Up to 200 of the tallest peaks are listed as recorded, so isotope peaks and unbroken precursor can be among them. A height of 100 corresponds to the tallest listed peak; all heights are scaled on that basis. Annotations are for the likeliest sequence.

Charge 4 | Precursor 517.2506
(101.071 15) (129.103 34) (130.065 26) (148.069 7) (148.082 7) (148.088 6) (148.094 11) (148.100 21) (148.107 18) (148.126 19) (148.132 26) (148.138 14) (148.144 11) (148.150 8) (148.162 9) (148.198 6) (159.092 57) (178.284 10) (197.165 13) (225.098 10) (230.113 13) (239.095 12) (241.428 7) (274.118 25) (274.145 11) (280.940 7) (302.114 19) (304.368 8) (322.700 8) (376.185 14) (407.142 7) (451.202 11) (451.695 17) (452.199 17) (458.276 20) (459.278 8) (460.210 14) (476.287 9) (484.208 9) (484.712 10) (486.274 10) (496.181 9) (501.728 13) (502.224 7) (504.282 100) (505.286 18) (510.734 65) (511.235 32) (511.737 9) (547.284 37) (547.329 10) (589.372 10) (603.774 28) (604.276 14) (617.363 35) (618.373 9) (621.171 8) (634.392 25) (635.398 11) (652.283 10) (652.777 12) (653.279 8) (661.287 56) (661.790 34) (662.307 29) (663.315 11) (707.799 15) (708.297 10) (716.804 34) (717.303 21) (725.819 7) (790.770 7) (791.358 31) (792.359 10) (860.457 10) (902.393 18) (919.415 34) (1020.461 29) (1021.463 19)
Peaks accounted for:
ion	m/z
Q immonium	101.07
y_1-H2O	129.10
W immonium	159.09
int. TQ	230.11
int. DW-CO	274.12
y_4++	274.15
int. DW	302.11
int. IFD	376.19
y_7-H2O++	451.20
y_7-NH3++	451.70
y_7-NH3++ isotope	452.20
y_7++	460.21
a_4	476.29
b_4-H2O	486.27
y_8-H2O++	501.73
b_4	504.28
b_4 isotope	505.29
y_8++	510.73
y_8++ isotope	511.24
y_8++ 2nd isotope	511.74
y_4	547.28
a_5	589.37
y_9++	603.77
y_9++ isotope	604.28
b_5	617.36
y_10-H2O++	652.28
y_10-NH3++	652.78
y_10-NH3++ isotope	653.28
y_10++	661.29
y_10++ isotope	661.79
y_5	662.31
y_5 isotope	663.32
y_11-NH3++	716.80
y_11-NH3++ isotope	717.30
y_6	791.36
y_6 isotope	792.36
b_7	860.46
y_7-NH3	902.39
y_7	919.42
y_8	1020.46
y_8 isotope	1021.46
Call: KIFDLQDWTQEDERDK
ID confidence: 99%
Close rivals: none close
PTMs: none
Chemical formula: C90H136N24O32
Theoretical neutral mass: 2064.9752 Da
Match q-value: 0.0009
Precursor neutral mass: 2064.973 Da
Stretches of unproven order: K1-D4, E13-K16

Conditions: organism=Homo sapiens. Experimental condition: run type: fraction series; material: purified dynactin complex from brain; treatment: BS3 crosslinking; dose: 1.5 mM BS3; time: 2 hours crosslinking at 4 °C; extract: strong cation exchange crosslink enrichment; fraction: SCX fractions 20-21. The sample was digested using trypsin. Note that the instrument was Orbitrap Fusion Lumos.